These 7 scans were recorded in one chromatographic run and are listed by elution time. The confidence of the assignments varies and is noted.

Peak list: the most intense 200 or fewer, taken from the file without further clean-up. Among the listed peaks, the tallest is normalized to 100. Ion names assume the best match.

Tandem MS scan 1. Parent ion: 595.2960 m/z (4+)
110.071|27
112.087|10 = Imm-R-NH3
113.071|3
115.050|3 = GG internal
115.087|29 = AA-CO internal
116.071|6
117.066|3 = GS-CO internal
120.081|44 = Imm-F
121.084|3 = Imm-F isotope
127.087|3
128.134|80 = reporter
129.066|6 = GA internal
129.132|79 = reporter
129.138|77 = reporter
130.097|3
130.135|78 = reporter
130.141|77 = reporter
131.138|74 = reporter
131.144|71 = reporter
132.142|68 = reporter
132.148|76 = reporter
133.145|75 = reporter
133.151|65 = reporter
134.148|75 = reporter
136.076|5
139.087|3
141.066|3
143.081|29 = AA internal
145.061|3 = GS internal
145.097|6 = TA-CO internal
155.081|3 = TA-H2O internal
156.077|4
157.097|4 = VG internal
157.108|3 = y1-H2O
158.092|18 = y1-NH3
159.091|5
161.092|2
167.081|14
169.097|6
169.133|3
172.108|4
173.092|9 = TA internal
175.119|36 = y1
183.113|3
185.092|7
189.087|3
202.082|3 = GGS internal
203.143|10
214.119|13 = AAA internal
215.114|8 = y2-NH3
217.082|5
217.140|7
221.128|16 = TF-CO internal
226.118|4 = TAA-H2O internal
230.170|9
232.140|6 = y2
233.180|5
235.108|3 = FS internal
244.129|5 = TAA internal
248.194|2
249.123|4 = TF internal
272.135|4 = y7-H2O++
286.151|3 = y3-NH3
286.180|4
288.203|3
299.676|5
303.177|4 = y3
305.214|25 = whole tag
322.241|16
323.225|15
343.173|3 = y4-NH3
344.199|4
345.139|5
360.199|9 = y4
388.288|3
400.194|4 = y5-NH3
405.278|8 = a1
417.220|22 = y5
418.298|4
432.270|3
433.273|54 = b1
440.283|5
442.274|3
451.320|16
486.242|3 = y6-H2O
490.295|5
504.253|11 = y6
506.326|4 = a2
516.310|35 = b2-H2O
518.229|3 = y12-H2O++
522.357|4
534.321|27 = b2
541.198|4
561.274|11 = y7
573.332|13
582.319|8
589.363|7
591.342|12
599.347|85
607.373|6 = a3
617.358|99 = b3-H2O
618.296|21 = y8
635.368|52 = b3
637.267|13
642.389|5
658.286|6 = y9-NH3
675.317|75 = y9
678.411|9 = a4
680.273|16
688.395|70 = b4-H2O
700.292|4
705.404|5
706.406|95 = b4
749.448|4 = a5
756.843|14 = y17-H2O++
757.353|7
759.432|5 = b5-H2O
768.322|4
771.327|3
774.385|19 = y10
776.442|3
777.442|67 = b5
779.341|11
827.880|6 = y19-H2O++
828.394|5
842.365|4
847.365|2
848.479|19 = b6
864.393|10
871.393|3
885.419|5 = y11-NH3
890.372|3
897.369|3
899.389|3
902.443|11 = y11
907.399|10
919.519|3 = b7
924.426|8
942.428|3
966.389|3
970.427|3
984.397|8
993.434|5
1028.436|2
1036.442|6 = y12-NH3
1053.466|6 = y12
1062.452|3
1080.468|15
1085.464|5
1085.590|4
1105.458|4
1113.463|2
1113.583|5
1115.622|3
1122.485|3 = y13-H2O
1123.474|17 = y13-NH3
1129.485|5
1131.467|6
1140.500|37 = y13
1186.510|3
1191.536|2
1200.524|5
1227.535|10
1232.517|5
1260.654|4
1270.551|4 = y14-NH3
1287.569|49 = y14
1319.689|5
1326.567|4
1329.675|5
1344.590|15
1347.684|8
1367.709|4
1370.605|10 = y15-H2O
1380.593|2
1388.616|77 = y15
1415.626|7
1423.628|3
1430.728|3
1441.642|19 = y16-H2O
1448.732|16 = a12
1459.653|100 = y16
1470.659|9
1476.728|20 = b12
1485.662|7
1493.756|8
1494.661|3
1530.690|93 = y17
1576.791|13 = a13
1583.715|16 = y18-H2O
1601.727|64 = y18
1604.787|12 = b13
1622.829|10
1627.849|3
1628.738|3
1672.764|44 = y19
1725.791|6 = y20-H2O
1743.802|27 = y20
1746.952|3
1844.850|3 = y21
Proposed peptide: (+304.21)-QTTAAAAATFSEQVGGGSGGAGR + a sodium ion in place of a proton (+21.982 Da) (site open)
Match confidence: good, 90%
Could also be: -
From protein: Synapsin-1 (Syn1, P09951); Neutral mass: 2377.155 Da

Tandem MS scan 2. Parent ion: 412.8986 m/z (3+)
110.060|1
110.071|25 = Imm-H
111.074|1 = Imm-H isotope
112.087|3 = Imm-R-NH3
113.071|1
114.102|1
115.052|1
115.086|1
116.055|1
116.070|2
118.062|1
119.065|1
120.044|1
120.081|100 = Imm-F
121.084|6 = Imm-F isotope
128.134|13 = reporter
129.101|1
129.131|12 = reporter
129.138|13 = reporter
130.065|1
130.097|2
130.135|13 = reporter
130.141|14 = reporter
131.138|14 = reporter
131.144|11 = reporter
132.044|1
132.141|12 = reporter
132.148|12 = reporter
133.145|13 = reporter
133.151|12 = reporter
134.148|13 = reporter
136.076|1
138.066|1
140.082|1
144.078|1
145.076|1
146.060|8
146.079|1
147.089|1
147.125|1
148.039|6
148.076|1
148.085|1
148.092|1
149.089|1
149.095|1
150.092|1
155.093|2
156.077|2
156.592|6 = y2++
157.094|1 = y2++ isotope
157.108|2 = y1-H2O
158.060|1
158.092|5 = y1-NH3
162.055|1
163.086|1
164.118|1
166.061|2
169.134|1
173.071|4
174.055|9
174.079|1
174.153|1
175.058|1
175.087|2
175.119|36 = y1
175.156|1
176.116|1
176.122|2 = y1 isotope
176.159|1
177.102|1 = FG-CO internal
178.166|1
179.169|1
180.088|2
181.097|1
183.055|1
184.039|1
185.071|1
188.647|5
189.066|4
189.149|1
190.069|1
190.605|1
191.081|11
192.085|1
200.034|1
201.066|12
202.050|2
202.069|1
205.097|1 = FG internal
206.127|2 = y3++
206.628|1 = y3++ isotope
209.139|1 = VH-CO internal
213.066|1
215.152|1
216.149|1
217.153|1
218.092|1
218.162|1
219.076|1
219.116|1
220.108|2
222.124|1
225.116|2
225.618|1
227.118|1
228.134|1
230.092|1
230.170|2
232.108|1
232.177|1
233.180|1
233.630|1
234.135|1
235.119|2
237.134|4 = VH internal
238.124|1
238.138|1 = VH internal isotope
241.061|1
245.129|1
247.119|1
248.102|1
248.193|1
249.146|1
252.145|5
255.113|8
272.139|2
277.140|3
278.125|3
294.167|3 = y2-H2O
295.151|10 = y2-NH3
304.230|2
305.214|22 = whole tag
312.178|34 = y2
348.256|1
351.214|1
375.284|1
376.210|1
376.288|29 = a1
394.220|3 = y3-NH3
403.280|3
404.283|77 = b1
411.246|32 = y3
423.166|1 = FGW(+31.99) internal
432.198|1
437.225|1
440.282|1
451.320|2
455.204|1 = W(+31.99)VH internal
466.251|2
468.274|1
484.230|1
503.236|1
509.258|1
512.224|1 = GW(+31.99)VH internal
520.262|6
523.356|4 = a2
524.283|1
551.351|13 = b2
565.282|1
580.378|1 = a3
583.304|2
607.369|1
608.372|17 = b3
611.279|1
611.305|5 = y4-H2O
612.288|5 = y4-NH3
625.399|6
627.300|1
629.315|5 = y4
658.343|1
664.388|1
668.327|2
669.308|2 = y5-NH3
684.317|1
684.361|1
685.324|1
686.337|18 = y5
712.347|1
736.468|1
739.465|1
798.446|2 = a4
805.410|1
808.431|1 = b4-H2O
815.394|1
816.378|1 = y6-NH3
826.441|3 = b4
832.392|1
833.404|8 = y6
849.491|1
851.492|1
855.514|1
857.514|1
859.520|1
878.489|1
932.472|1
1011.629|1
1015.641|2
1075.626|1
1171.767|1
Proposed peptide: (+304.21)-VFGW(+31.99)VHR
Match confidence: good, 90%
Could also be: -
Modified residues: a TMTpro tag on the N-terminus and dioxidation on W4; Matched intensity: 77%; Bonds covered: 6 of 6; Neutral mass: 1235.674 Da; Order not shown by the fragments: none

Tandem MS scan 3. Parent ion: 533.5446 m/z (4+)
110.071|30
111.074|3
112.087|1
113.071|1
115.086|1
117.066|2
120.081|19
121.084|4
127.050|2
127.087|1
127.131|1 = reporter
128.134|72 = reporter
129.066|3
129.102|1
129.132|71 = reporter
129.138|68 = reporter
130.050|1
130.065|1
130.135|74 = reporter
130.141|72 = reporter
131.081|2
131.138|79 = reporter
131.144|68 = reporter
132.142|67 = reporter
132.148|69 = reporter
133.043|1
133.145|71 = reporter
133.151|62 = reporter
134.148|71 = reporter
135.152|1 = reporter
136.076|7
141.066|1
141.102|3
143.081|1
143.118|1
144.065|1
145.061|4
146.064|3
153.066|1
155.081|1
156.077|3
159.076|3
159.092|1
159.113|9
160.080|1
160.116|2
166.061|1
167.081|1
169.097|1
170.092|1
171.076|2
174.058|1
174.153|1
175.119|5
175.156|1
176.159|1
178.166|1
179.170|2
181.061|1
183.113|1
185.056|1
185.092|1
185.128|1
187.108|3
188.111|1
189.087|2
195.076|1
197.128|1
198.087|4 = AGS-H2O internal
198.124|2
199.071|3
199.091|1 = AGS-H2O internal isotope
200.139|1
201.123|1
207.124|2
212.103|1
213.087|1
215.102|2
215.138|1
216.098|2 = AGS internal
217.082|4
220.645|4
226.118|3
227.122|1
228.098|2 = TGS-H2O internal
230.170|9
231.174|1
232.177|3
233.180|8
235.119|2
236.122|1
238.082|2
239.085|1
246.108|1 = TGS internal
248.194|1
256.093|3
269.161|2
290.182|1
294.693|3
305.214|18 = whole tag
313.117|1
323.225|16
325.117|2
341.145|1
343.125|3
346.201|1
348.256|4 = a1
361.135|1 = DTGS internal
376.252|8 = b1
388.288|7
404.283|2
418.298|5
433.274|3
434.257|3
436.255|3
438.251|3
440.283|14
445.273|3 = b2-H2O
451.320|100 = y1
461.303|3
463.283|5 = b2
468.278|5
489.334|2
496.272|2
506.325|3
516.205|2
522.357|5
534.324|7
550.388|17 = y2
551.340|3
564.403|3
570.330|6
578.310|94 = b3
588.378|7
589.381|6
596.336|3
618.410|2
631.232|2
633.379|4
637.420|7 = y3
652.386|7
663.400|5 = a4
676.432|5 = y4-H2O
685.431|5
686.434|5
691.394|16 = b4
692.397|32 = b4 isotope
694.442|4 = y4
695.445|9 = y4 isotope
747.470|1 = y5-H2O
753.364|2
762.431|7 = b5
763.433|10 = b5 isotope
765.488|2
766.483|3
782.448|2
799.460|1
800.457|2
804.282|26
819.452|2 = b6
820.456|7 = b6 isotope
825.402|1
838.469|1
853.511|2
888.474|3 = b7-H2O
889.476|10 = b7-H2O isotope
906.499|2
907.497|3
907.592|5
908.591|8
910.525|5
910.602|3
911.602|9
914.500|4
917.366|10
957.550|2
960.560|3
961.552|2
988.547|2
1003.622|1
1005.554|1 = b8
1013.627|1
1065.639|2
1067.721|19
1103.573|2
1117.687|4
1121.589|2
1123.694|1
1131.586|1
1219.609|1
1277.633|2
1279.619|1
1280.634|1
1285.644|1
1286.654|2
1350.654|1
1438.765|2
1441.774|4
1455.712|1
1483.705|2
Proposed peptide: (+304.21)-ASDLAGSVDTGSAGSVK(+304.21) with an M+1 precursor
Match confidence: firm, 99%
Could also be: -
Modified residues: a TMTpro tag on the N-terminus and a TMTpro tag on K17; Matched intensity: 71%; Bonds covered: 11 of 16; From protein: Caskin-1 (Caskin1, Q8VHK2); Neutral mass: 2130.149 Da (M+1 peak); Order not shown by the fragments: S7-V8, D9-A13

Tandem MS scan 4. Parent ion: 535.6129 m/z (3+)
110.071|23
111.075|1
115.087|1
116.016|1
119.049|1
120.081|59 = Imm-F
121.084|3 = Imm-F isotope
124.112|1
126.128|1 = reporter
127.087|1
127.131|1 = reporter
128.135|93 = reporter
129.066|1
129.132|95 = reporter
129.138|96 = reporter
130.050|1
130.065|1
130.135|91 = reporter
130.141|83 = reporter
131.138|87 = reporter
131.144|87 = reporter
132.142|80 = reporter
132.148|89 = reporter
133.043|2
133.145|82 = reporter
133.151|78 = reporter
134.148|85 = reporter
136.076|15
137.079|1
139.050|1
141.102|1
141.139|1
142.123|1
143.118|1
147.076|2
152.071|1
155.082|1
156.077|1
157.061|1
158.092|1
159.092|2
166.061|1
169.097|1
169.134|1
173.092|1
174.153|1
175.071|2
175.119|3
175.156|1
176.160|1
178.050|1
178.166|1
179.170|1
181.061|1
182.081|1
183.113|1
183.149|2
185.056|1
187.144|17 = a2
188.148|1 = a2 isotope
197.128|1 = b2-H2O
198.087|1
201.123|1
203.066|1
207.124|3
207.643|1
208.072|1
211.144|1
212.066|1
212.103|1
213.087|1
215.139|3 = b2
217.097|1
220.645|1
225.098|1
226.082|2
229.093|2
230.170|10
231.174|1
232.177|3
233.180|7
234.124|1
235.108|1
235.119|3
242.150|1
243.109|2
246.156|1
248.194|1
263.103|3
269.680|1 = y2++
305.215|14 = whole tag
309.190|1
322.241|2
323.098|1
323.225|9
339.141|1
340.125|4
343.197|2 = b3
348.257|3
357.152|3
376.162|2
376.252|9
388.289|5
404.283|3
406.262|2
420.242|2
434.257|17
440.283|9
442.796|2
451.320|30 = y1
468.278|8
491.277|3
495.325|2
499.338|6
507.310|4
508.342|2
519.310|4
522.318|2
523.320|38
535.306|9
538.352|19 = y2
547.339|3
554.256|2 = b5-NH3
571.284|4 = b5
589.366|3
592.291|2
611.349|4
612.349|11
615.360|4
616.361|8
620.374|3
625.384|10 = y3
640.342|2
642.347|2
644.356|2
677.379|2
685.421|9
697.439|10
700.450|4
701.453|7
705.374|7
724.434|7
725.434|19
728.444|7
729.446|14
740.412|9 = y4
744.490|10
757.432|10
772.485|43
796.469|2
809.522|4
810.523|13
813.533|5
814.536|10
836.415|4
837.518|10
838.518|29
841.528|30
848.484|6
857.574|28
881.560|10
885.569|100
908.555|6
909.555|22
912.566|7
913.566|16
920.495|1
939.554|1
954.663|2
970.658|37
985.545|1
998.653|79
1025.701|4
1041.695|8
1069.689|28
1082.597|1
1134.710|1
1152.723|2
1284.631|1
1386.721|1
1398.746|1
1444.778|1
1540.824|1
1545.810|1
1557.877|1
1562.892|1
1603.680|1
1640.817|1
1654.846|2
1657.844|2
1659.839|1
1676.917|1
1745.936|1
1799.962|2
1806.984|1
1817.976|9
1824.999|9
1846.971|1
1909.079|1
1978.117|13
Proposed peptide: TIQNNFFDSSK(+304.21)
Match confidence: good, 90%
Could also be: -
Modified residues: a TMTpro tag on K11; Matched intensity: 55%; Bonds covered: 7 of 10; From protein: Synaptojanin-1 (Synj1, Q62910); Neutral mass: 1603.817 Da; Order not shown by the fragments: T1-I2

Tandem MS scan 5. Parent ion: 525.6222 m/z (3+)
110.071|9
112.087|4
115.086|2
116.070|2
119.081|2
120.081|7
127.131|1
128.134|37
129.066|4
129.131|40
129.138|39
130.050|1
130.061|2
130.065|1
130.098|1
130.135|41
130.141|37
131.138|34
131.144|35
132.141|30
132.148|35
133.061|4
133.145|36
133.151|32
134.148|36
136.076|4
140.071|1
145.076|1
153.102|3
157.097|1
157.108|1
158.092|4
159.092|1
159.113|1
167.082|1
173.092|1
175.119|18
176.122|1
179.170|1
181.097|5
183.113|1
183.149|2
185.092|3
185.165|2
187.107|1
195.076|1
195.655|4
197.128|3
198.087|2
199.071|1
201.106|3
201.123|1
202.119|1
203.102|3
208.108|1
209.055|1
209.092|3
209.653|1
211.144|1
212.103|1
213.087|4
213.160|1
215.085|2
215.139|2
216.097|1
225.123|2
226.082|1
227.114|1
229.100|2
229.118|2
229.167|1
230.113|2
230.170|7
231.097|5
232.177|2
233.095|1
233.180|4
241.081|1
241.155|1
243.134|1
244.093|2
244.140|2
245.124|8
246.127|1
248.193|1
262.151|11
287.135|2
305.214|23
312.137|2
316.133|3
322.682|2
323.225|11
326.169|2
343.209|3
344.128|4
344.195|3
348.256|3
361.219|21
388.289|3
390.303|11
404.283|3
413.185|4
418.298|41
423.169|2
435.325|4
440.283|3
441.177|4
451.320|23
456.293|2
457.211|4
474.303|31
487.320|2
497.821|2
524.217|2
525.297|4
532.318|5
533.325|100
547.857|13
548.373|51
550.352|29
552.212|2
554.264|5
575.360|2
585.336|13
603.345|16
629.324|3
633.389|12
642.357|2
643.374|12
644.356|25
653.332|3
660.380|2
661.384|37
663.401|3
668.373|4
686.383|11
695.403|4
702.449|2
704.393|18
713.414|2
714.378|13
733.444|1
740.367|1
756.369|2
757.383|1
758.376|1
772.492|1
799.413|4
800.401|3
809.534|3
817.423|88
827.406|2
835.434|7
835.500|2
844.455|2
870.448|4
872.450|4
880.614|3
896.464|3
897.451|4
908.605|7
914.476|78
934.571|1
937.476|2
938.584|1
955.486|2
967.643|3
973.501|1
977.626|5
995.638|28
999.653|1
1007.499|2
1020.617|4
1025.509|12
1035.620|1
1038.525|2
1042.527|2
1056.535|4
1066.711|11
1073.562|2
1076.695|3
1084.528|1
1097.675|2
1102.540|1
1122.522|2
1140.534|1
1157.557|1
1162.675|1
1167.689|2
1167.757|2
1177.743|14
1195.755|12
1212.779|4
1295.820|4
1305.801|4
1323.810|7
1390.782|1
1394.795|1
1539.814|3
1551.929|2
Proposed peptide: no reliable match
Neutral mass: 1573.845 Da

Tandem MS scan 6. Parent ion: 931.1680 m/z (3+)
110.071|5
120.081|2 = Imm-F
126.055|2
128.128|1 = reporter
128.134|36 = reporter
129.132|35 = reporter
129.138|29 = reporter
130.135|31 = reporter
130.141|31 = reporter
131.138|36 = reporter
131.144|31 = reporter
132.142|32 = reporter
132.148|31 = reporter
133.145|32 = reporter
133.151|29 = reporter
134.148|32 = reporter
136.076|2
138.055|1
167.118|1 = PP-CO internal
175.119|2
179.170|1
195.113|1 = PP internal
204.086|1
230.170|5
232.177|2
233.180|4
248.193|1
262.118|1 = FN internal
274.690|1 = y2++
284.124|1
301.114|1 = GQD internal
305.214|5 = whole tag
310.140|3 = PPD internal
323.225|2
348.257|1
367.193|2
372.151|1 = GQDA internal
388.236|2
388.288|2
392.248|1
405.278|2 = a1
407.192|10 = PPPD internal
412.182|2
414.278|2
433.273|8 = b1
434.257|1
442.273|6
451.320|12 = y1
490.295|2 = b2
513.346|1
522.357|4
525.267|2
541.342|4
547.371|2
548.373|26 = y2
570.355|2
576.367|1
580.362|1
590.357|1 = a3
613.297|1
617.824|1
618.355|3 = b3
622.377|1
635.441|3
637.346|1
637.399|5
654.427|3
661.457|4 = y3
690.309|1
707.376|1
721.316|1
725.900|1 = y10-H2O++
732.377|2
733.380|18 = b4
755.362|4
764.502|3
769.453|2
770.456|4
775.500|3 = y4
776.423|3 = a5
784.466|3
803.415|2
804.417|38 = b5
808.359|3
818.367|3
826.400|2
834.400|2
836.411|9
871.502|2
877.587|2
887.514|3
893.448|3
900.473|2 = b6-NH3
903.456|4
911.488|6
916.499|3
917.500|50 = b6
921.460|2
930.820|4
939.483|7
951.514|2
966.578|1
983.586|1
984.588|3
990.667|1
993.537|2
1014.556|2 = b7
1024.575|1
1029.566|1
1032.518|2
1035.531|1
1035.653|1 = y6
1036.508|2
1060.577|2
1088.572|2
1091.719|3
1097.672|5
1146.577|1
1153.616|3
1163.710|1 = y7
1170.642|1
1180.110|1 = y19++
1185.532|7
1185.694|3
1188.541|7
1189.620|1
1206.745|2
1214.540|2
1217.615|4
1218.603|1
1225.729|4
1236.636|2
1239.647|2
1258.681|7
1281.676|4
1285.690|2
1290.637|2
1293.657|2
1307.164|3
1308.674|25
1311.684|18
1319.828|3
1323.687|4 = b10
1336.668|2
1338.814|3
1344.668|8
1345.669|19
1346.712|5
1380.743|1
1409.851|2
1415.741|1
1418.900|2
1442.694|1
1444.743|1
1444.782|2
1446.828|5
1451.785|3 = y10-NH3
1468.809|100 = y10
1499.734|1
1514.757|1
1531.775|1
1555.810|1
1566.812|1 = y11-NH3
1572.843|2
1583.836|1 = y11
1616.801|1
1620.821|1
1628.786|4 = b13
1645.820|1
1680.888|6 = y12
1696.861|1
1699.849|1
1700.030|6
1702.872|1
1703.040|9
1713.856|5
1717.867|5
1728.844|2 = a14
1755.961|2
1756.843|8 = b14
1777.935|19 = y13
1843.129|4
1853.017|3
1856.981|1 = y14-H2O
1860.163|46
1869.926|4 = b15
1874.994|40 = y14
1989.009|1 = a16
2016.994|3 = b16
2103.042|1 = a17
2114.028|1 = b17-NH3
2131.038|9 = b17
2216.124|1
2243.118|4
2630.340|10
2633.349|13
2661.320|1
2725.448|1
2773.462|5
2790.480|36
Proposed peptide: (+304.21)-QGQDAIPPPDPGEQIFNLPK(+304.21), carrying a sodium ion in place of a proton (+21.982 Da) at an undetermined site
Match confidence: good, 90%
Could also be: -
Neutral mass: 2790.482 Da

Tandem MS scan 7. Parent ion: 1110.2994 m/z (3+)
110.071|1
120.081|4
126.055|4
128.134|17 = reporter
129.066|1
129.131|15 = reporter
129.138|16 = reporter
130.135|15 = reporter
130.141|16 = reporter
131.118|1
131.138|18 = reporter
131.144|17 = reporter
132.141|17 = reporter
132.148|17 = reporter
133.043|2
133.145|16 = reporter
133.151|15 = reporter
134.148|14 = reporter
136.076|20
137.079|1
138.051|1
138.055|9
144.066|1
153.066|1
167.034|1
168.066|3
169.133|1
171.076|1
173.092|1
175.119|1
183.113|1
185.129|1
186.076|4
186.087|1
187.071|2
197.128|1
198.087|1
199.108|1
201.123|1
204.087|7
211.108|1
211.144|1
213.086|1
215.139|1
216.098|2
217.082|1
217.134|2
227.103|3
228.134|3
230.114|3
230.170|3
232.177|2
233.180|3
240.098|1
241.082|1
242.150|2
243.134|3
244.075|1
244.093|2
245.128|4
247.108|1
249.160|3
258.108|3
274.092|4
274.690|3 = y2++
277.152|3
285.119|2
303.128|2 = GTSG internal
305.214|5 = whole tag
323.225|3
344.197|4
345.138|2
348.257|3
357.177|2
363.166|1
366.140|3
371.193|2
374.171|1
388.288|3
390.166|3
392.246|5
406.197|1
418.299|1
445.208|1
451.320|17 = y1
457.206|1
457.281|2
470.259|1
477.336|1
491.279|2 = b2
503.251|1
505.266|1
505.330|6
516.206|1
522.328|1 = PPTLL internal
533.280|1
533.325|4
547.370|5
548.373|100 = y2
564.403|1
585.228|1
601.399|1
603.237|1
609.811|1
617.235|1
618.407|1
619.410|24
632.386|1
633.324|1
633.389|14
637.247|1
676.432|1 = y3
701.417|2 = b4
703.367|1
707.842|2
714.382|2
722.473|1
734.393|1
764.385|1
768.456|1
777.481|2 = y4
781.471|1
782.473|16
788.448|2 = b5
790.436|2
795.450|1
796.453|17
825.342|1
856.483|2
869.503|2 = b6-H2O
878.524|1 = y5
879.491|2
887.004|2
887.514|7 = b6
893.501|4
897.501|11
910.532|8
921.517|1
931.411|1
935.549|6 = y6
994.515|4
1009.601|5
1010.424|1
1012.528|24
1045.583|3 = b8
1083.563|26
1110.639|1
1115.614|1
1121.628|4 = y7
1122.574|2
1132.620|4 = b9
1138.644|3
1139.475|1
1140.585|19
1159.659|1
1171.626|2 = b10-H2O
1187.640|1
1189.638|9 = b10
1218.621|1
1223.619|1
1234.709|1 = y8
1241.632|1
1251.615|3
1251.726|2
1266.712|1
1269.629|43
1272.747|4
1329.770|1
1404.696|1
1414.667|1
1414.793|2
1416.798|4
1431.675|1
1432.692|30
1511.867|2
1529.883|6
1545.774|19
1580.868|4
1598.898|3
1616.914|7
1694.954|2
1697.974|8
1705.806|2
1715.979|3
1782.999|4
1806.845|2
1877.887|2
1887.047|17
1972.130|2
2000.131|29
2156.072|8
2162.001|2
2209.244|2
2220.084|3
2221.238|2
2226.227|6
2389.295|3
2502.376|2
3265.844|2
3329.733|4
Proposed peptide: (+304.21)-GEPLSVGTSGPPTLLAALQLWGTTQPK(+304.21) with an M+1 precursor
Match confidence: good, 90%
Could also be: -
Modified residues: a TMTpro tag on the N-terminus and a TMTpro tag on K27; Matched intensity: 37%; Bonds covered: 15 of 26; From protein: Disco-interacting protein 2 homolog A (Dip2a, F1LZ43); Neutral mass: 3327.876 Da (M+1 peak); Order not shown by the fragments: G1-E2, P3-L4, G7-T8, P11-Q19

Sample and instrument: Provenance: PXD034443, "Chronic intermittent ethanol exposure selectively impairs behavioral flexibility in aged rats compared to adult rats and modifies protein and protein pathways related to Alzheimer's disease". The specimen is from Rattus norvegicus. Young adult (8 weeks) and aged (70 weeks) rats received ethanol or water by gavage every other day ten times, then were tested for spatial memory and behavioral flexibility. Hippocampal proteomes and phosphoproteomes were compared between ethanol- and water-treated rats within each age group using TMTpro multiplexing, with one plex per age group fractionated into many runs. Recorded for this sample: material: hippocampus; time: aged (70 weeks old at start); tmt mix: ethanol gavage and water gavage rats; fraction: 22. Proteins were proteolysed with trypsin. MS instrument: Q Exactive HF.